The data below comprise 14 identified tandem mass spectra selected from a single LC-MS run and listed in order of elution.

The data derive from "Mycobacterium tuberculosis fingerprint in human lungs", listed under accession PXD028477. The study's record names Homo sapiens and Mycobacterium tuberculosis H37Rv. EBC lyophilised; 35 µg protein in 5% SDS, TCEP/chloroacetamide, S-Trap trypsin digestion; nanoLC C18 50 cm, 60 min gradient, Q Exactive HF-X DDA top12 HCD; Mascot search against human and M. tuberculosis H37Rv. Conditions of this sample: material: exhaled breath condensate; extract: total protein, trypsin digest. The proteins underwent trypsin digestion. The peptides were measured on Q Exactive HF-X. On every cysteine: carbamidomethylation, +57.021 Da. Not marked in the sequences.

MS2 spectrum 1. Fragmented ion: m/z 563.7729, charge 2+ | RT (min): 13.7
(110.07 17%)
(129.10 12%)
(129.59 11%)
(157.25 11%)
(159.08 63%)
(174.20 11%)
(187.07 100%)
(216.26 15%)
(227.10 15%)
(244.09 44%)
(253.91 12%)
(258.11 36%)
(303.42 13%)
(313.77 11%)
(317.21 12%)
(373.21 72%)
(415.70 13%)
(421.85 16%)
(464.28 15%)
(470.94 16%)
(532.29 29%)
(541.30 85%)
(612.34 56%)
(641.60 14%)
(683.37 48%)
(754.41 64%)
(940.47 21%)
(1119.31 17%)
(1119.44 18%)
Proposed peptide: DAGEAAAPAPEK
Chance of being right: 99%
Mass error: +0.9 ppm
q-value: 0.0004
Fragment ions: 129.10 [y1-H2O], 159.08 [a2], 187.07 [b2], 227.10 [internal PE], 244.09 [b3], 258.11 [internal AGE], 373.21 [y3], 541.30 [y5], 612.34 [y6], 683.37 [y7], 754.41 [y8], 940.47 [y10]

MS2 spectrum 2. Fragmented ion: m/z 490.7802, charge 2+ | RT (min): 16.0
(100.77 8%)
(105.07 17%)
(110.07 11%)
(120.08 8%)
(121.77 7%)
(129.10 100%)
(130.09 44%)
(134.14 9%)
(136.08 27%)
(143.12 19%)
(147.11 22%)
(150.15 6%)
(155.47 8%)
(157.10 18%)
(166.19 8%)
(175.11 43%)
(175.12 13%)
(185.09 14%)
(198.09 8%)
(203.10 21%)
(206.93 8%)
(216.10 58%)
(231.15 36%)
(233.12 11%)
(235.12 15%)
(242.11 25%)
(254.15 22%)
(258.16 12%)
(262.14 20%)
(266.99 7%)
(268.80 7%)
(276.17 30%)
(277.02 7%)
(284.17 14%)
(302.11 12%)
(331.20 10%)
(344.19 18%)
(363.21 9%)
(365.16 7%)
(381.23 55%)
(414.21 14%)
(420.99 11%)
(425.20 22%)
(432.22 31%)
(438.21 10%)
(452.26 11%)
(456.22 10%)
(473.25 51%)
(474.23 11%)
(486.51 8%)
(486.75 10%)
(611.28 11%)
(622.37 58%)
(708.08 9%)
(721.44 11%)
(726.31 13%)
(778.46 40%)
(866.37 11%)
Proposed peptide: TTGVGLAPHK
Chance of being right: 99%
Mass error: +0.8 ppm
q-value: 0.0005
Fragment ions: 110.07 [imm H], 129.10 [y1-H2O], 130.09 [y1-NH3], 147.11 [y1], 175.11 [a2], 185.09 [b2-H2O], 203.10 [b2], 242.11 [b3-H2O], 284.17 [y2], 363.21 [y3-H2O], 381.23 [y3], 452.26 [y4], 622.37 [y6], 721.44 [y7], 778.46 [y8]

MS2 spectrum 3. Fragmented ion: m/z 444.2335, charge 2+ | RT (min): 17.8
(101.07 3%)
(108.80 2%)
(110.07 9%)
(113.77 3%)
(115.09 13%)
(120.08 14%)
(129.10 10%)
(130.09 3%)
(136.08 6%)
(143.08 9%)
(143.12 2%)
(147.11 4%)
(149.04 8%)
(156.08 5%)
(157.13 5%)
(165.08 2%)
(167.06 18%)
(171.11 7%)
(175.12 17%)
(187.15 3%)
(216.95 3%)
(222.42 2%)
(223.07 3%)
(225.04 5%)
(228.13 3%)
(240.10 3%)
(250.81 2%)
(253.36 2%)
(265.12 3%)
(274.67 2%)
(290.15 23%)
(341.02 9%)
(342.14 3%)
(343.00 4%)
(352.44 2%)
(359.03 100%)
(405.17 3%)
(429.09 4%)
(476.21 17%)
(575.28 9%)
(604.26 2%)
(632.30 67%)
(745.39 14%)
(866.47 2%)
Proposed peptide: AAIGVADDR
Chance of being right: 99%
Mass error: +1.8 ppm
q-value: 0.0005
Fragment ions: 115.09 [a2], 143.08 [b2], 175.12 [y1], 228.13 [internal GVA], 290.15 [y2], 405.17 [y3], 476.21 [y4], 575.28 [y5], 632.30 [y6], 745.39 [y7]

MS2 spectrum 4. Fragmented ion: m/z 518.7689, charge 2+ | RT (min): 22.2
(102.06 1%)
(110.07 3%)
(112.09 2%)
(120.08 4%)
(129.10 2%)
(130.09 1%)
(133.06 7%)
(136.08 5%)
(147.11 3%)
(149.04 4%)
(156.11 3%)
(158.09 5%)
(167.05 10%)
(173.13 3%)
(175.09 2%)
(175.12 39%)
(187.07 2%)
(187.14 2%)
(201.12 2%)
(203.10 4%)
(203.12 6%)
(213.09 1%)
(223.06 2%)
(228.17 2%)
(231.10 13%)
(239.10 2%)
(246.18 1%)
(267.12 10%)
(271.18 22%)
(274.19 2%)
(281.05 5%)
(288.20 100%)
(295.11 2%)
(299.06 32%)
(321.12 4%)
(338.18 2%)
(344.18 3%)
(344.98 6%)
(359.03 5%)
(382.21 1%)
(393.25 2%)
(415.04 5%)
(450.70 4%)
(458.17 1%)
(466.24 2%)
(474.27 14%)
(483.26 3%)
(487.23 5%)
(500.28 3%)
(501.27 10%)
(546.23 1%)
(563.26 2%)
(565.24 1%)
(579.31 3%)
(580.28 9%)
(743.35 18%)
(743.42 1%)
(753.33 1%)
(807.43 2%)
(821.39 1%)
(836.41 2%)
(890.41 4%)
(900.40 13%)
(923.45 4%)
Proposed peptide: LSEQGEFVK
Chance of being right: 90%
Mass error: -0.4 ppm
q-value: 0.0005
Fragment ions: 102.06 [imm E], 120.08 [imm F], 129.10 [y1-H2O], 130.09 [y1-NH3], 147.11 [y1], 173.13 [a2], 201.12 [b2], 228.17 [y2-H2O], 246.18 [y2], 393.25 [y3], 579.31 [y5], 836.41 [y7], 923.45 [y8]

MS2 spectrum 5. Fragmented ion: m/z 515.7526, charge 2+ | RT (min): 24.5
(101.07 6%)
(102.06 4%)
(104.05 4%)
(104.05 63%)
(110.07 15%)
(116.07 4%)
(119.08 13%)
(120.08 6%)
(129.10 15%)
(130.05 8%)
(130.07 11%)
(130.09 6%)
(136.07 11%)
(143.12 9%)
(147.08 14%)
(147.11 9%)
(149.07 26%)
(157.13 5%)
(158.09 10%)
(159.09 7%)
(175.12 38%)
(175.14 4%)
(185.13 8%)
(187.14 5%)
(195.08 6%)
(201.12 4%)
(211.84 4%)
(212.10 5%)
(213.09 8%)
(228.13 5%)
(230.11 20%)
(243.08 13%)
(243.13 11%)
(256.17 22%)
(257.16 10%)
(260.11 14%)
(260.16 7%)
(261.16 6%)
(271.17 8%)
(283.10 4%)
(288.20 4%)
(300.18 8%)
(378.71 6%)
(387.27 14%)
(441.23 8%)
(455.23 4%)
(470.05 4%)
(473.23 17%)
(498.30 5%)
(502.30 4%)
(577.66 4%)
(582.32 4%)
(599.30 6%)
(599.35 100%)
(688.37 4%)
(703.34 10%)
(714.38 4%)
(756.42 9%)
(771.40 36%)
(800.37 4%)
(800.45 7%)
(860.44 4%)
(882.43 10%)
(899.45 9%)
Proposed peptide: MQGDPDVLR
Chance of being right: 99%
Mass error: -0.7 ppm
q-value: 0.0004
Fragment ions: 101.07 [imm Q], 104.05 [imm M], 158.09 [y1-NH3], 175.12 [y1], 213.09 [internal DP], 243.08 [b2-NH3], 260.11 [b2], 271.17 [y2-NH3], 288.20 [y2], 300.18 [y5^2], 387.27 [y3], 441.23 [y8-H2O^2], 502.30 [y4], 582.32 [y5-NH3], 599.35 [y5], 714.38 [y6], 771.40 [y7], 882.43 [y8-NH3], 899.45 [y8]

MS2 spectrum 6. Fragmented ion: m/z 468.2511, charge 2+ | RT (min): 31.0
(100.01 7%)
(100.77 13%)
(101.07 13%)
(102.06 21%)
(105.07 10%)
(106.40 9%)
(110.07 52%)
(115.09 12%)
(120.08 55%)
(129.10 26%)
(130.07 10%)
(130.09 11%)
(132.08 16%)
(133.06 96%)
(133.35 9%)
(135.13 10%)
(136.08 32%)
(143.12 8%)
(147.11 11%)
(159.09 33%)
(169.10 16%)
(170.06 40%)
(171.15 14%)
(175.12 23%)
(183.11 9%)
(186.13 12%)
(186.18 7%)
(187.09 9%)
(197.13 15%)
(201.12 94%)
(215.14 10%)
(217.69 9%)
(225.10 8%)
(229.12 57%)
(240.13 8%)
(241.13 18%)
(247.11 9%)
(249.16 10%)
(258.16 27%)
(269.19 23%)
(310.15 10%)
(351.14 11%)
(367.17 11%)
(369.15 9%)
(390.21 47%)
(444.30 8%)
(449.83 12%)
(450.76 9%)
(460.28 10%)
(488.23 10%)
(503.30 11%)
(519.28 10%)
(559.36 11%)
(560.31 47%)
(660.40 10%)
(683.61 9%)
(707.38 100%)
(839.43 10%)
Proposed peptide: VEFGIASGR
Chance of being right: 98%
Mass error: +0.4 ppm
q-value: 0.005
Fragment ions: 102.06 [imm E], 120.08 [imm F], 175.12 [y1], 201.12 [a2], 229.12 [b2], 390.21 [y4], 503.30 [y5], 560.31 [y6], 707.38 [y7]

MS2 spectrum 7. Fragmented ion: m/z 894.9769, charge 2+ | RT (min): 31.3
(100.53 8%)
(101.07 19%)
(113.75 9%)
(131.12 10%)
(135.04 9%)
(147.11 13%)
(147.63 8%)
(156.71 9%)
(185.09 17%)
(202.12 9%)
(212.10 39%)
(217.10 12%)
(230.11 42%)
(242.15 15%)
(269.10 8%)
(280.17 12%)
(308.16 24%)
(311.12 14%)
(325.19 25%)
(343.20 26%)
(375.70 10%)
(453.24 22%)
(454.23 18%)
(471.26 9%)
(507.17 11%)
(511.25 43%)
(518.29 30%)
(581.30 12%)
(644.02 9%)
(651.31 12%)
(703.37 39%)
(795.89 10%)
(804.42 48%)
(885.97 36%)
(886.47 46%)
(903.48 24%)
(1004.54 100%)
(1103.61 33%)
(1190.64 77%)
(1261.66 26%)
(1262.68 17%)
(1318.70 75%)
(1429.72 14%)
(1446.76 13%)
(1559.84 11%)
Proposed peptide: QTLQGASVTVTGQGNSLK
Chance of being right: 99%
Mass error: +0.8 ppm
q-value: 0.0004
Fragment ions: 101.07 [a1], 147.11 [y1], 202.12 [a2], 212.10 [b2-H2O], 230.11 [b2], 242.15 [internal LQ], 325.19 [b3-H2O], 343.20 [b3], 453.24 [b4-H2O], 454.23 [b4-NH3], 471.26 [b4], 511.25 [b5-NH3], 518.29 [y5], 581.30 [b6-H2O], 703.37 [y7], 804.42 [y8], 885.97 [precursor-H2O^2], 886.47 [b9], 903.48 [y9], 1004.54 [y10], 1103.61 [y11], 1190.64 [y12], 1261.66 [y13], 1318.70 [y14], 1429.72 [y15-NH3], 1446.76 [y15], 1559.84 [y16]

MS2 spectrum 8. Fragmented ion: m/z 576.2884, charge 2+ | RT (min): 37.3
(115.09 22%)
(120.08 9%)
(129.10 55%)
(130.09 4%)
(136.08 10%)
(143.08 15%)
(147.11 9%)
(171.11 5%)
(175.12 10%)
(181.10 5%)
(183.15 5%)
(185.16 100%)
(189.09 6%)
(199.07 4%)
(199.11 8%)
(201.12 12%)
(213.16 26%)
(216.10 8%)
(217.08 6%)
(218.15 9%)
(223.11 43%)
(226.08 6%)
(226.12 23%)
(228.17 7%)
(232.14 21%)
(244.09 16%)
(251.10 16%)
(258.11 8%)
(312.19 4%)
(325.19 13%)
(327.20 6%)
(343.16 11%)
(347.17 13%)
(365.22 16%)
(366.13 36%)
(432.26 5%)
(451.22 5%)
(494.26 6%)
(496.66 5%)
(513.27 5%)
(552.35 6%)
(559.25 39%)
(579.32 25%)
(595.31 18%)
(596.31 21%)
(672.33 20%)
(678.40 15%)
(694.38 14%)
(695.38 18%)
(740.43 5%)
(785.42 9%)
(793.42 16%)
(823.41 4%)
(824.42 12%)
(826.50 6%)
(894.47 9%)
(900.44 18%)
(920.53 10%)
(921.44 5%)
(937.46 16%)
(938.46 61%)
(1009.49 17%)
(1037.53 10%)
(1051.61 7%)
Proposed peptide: AADTDVFSAVR
Chance of being right: 99%
Mass error: +0.3 ppm
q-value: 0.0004
Fragment ions: 115.09 [a2], 120.08 [imm F], 143.08 [b2], 175.12 [y1], 258.11 [b3], 432.26 [y4], 579.32 [y5], 678.40 [y6], 793.42 [y7], 894.47 [y8], 1009.49 [y9]

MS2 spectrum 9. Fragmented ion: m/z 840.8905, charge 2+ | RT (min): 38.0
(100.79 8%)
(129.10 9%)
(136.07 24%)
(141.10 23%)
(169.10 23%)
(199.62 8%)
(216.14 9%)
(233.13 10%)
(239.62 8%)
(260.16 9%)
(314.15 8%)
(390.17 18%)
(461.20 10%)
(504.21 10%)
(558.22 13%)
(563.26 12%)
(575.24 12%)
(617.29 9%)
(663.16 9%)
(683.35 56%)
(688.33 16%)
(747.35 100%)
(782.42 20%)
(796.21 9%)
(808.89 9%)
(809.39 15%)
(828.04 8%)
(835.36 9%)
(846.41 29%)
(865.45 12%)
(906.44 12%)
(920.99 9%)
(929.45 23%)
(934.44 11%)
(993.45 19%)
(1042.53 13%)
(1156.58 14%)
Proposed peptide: APYENLM(+15.99)VPSPSM(+15.99)GR
Chance of being right: 99%
Mass error: +1.0 ppm
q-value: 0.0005
Fragment ions: 136.07 [imm Y], 141.10 [a2], 169.10 [b2], 314.15 [b3-H2O], 390.17 [internal PYE], 461.20 [b4], 504.21 [internal PYEN], 558.22 [b5-NH3], 563.26 [y5], 575.24 [b5], 617.29 [internal PYENL], 683.35 [y7-CH4SO], 688.33 [b6], 747.35 [y7], 782.42 [y8-CH4SO], 808.89 [precursor-CH4SO^2], 835.36 [b7], 846.41 [y8], 906.44 [a8], 929.45 [y9-CH4SO], 934.44 [b8], 993.45 [y9], 1042.53 [y10-CH4SO], 1156.58 [y11-CH4SO]

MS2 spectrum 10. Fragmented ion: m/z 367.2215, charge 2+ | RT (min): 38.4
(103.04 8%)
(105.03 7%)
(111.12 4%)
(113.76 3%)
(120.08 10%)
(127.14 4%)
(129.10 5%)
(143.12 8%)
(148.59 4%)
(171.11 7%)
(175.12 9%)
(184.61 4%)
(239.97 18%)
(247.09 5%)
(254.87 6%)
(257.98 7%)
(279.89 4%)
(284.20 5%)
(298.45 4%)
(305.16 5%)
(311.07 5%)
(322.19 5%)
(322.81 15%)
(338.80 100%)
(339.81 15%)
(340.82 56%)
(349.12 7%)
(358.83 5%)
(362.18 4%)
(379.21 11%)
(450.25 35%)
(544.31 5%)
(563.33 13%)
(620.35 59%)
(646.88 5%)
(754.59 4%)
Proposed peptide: LGLAGFR
Chance of being right: 99%
Mass error: +0.3 ppm
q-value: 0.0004
Fragment ions: 120.08 [imm F], 143.12 [a2], 171.11 [b2], 175.12 [y1], 284.20 [b3], 305.16 [y2-NH3], 322.19 [y2], 362.18 [y3-NH3], 379.21 [y3], 450.25 [y4], 563.33 [y5], 620.35 [y6]

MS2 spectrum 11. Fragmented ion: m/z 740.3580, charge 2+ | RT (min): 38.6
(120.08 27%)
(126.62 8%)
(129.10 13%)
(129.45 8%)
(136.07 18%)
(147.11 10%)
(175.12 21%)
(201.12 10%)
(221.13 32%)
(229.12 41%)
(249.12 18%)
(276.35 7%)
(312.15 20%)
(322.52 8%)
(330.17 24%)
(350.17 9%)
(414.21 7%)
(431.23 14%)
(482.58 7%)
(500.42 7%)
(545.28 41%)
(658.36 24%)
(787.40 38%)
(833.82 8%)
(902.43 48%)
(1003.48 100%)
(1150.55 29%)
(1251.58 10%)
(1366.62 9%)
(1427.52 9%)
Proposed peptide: LDTFTDELNQQR
Chance of being right: 99%
Mass error: +0.9 ppm
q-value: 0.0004
Fragment ions: 120.08 [imm F], 175.12 [y1], 201.12 [a2], 221.13 [internal TF-CO], 229.12 [b2], 249.12 [internal TF], 312.15 [b3-H2O], 330.17 [b3], 350.17 [internal TFT], 414.21 [y3-NH3], 431.23 [y3], 545.28 [y4], 658.36 [y5], 787.40 [y6], 902.43 [y7], 1003.48 [y8], 1150.55 [y9], 1251.58 [y10], 1366.62 [y11]

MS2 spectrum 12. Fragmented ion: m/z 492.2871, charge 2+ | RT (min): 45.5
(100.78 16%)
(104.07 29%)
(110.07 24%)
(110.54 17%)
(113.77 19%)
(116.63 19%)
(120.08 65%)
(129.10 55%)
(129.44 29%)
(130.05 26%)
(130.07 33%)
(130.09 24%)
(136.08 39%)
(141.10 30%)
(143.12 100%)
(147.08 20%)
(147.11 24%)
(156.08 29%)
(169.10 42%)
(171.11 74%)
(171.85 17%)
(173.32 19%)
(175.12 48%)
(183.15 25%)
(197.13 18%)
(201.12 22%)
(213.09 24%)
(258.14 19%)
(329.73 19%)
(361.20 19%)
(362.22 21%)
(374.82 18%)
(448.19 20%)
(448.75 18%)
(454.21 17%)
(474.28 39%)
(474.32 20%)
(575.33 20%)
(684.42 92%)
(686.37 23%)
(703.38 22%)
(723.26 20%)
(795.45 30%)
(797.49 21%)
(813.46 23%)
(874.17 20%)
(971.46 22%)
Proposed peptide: AVEPIIWR
Chance of being right: 98%
Mass error: -0.4 ppm
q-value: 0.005
Fragment ions: 143.12 [a2], 171.11 [b2], 175.12 [y1], 361.20 [y2], 474.28 [y3], 684.42 [y5], 795.45 [y6-H2O], 813.46 [y6]

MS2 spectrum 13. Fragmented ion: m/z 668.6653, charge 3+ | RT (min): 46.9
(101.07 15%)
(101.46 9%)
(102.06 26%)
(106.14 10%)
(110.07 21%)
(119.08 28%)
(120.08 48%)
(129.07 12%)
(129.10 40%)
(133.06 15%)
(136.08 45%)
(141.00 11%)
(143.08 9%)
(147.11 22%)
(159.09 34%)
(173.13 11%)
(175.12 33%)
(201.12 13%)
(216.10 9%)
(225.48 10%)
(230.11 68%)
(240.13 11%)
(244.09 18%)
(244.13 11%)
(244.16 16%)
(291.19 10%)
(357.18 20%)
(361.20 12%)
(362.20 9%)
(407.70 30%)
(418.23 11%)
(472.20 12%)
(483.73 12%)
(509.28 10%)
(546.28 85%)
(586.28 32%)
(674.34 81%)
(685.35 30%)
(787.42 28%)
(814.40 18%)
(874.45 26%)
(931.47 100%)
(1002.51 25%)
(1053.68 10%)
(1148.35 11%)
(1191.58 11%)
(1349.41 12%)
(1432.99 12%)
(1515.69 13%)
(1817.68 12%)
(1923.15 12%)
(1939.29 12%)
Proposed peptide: TQIDQVESTAGSLQGQWR
Chance of being right: 99%
Mass error: +1.6 ppm
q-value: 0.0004
Fragment ions: 101.07 [imm Q], 102.06 [imm E], 129.07 [internal AG], 159.09 [imm W], 173.13 [internal SL-CO], 175.12 [y1], 201.12 [internal SL], 216.10 [internal AGS], 230.11 [b2], 244.09 [internal DQ], 357.18 [internal QID], 361.20 [y2], 472.20 [internal DQVE], 546.28 [y4], 586.28 [b5], 674.34 [y5], 685.35 [b6], 787.42 [y6], 814.40 [b7], 874.45 [y7], 931.47 [y8], 1002.51 [y9]

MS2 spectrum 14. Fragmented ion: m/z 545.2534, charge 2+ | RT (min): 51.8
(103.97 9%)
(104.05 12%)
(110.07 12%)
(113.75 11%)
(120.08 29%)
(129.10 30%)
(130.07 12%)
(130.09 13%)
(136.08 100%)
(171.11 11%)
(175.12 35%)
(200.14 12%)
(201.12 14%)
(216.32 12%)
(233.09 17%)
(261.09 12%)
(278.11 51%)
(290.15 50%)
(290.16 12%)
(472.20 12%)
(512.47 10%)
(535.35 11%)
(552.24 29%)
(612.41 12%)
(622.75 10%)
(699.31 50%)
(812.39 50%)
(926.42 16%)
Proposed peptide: YNLFFDDR
Chance of being right: 99%
Mass error: -0.4 ppm
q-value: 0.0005
Fragment ions: 120.08 [imm F], 136.08 [imm Y], 175.12 [y1], 261.09 [b2-NH3], 278.11 [b2], 290.15 [y2], 552.24 [y4], 699.31 [y5], 812.39 [y6]